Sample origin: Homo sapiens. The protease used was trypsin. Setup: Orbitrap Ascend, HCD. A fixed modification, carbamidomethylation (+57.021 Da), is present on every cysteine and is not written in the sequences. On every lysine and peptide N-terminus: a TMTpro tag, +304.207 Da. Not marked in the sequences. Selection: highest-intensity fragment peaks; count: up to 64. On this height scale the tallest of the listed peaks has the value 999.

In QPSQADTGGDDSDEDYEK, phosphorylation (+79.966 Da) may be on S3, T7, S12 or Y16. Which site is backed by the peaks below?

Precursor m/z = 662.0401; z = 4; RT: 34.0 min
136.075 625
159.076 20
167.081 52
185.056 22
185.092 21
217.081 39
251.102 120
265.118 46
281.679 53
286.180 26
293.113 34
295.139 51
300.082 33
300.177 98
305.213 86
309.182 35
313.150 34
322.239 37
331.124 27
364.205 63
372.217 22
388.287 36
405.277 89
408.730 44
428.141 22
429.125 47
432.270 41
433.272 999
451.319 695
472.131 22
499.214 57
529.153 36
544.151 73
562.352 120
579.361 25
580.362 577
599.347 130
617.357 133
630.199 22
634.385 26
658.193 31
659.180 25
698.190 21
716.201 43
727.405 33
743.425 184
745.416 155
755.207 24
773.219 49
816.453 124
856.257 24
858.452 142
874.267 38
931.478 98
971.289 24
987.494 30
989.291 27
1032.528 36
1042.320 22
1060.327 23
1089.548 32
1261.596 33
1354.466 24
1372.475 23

The site is S12: QPSQADTGGDDS(ph)DEDYEK. Checked against y(3)+ at 743.425, y(4)+ at 858.452 and y(5)+ at 987.494: S12 fits, no fit for Y16. b(7)+ at 1032.528, b(8)+ at 1089.548 and b(10)+ at 1261.596: consistent with S12, not with T7. Placement on S12 fits b(3)+ at 617.357, b(4)+ at 745.416 and b(5)+ at 816.453; placement on S3 does not.

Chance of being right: 99%
Identified fragments: 136.075 = immonium Y; 159.076 = int TG; 167.081 = int PS-H2O; 185.092 = int PS; 217.081 = int DT; 265.118 = int YE-CO; 281.679 = y(2)-H2O++; 293.113 = int YE; 295.139 = int PSQ-H2O; 305.213 = whole tag; 313.150 = int PSQ; 331.124 = int DTGG; 372.217 = y(3)++; 405.277 = a(1)+; 433.272 = b(1)+; 451.319 = y(1)+; 499.214 = int PSQAD; 562.352 = y(2)-H2O+; 580.362 = y(2)+; 599.347 = b(3)-H2O+; 617.357 = b(3)+; 727.405 = b(4)-H2O+; 743.425 = y(3)+; 745.416 = b(4)+; 816.453 = b(5)+; 858.452 = y(4)+; 931.478 = b(6)+; 987.494 = y(5)+; 1032.528 = b(7)+; 1089.548 = b(8)+; 1261.596 = b(10)+